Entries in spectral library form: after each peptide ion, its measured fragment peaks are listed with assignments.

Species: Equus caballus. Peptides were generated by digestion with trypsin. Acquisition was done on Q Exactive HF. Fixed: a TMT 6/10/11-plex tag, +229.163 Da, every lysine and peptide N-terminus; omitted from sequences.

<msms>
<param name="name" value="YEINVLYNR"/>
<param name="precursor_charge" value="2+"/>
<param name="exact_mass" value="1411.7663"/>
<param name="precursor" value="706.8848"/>
<mz>110.072 112.087 115.087 120.081 136.076 157.097 158.092 167.081 169.133 175.119 184.108 188.160 200.139 209.103 212.103 213.087 228.134 230.170 248.180 249.098 267.108 272.135 325.187 327.130 343.254 365.238 376.275 467.174 522.276 604.232 635.359 645.835 646.336 695.870 749.402 848.471 891.504 1254.648 1255.647 1291.667</mz>
<RelativeIntensity>821 58 54 398 167 175 88 84 50 344 68 108 72 63 518 64 54 778 1000 79 54 60 105 54 51 131 177 57 147 65 58 61 99 93 250 132 53 52 130 59</RelativeIntensity>
<ann>"" "imm(R-NH3)" "" "" "imm(Y)" "" "y1-NH3+" "" "" "y1+" "" "" "" "" "" "" "" "tag ion" "" "" "" "y2-NH3+" "" "" "" "a1+" "" "" "b2+" "" "b3+" "" "" "" "b4+" "b5+" "y7+" "" "" ""</ann>
</msms>
Certainty: very high, 99%